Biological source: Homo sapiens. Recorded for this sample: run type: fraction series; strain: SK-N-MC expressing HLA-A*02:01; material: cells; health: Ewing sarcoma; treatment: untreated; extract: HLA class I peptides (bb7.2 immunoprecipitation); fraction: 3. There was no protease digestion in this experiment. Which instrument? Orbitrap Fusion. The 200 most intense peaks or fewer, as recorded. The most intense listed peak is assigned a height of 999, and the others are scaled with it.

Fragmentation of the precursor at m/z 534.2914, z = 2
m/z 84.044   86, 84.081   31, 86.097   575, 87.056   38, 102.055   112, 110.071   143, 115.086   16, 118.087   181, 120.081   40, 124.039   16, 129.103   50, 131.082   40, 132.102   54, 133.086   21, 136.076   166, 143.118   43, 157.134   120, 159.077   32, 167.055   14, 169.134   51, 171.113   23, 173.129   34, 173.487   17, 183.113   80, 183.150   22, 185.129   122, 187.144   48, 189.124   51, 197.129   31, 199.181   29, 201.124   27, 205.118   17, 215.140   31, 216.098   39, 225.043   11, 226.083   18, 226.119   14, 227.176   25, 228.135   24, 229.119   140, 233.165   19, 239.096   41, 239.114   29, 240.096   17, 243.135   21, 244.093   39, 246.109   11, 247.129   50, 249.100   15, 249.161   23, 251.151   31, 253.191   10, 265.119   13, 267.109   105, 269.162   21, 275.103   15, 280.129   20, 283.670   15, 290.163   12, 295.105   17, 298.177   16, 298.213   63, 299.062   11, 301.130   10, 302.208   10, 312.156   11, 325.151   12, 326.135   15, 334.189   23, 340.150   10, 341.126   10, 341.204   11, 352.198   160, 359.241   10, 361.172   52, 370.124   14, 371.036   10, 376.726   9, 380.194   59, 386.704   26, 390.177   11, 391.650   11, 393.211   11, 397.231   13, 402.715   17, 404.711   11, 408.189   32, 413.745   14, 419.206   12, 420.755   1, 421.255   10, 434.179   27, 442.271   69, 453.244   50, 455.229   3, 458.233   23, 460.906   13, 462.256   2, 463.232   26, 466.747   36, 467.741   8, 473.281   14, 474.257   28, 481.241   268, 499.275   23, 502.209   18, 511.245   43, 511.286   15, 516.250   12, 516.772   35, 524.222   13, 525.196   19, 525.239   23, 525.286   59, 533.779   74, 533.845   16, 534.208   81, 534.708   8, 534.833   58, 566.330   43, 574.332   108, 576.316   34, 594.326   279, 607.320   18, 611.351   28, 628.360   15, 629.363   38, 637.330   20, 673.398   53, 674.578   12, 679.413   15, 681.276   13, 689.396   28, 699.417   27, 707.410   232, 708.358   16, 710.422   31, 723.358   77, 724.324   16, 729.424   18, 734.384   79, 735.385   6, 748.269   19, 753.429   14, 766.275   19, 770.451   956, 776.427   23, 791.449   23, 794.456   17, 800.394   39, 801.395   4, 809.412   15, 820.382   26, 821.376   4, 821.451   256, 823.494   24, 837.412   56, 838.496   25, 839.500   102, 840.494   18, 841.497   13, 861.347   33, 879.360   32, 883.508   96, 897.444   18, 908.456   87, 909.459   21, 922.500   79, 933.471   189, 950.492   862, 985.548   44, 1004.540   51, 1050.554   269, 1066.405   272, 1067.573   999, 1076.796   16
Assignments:
84.044 imm(E-H2O)
86.097 imm(L/I)
87.056 imm(N)
102.055 imm(E)
110.071 imm(H)
118.087 y1
187.144 a2
197.129 b2-H2O
215.140 b2
229.119 y2-H2O
247.129 y2
334.189 b3-H2O
352.198 b3
361.172 y3
380.194 LHE internal
402.715 b7-NH3 2+
453.244 a4
463.232 b4-H2O
466.747 b8-H2O 2+
474.257 y4
481.241 b4
525.286 p-H2O 2+
566.330 a5
576.316 b5-H2O
594.326 b5
679.413 a6
689.396 b6-H2O
707.410 b6
821.451 b7
922.500 a8
933.471 b8-NH3
950.492 b8
1067.573 p
Peptide: TLHEILNEV, 99%
PTMs: none; Chemical formula: C47H78N12O16; Mass error: +2.2 ppm; Intensity explained: 48%; Protein: Glycerol-3-phosphate dehydrogenase, mitochondrial (GPD2, P43304); Organism: Homo sapiens; Measured neutral mass: 1066.568 Da; Stretches of unproven order: T1-L2